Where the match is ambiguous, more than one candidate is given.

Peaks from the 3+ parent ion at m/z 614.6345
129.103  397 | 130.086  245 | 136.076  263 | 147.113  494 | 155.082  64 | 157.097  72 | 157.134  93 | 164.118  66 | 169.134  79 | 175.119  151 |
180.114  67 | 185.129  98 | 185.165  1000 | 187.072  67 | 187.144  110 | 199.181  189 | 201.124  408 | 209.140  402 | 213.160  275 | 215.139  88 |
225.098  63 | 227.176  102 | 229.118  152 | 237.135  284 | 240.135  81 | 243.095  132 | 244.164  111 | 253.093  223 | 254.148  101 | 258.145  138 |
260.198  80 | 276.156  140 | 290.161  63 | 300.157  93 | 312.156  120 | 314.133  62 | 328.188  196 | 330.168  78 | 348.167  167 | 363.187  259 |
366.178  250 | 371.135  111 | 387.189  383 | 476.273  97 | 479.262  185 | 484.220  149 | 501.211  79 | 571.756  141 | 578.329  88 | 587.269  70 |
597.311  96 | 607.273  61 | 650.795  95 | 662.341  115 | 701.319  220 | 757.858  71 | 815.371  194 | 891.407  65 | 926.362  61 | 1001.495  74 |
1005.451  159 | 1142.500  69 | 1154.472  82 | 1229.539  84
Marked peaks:
147.113,y1+
276.156,y2+
363.187,y3+
476.273,y4+
662.341,y6+
891.407,y8+
1005.451,y9+
1142.500,y10+
571.756,y10++
1229.539,y11+
650.795,y12++
701.319,y13++
757.858,y14++
815.371,y15++
213.160,b2+
328.188,b3+
129.103,y1-H2O+
130.086,y1-NH3+
258.145,y2-H2O+
185.165,a2+
300.157,internal GEI
312.156,internal DIT-H2O
330.168,internal DIT
387.189,internal GEIS
Putative peptide: LVDITASHNNDGEISEK
Probability: 99%
Mods: none | Formula: C76H124N22O31 | Theoretical neutral mass: 1840.8803 Da | Explained intensity: 50% | Bond coverage: 13 of 16 | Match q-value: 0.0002 | Source protein: Minor capsid protein (spig-9, Q20724) | Position in protein: 44-60 | Protein's organism: Caenorhabditis elegans | Measured neutral mass: 1840.882 Da

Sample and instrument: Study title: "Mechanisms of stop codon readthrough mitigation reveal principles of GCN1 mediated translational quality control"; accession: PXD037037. Organisms in this study: Caenorhabditis elegans and Homo sapiens. The digestion used trypsin. Fragment spectra were generated by HCD and measured on Q Exactive HF.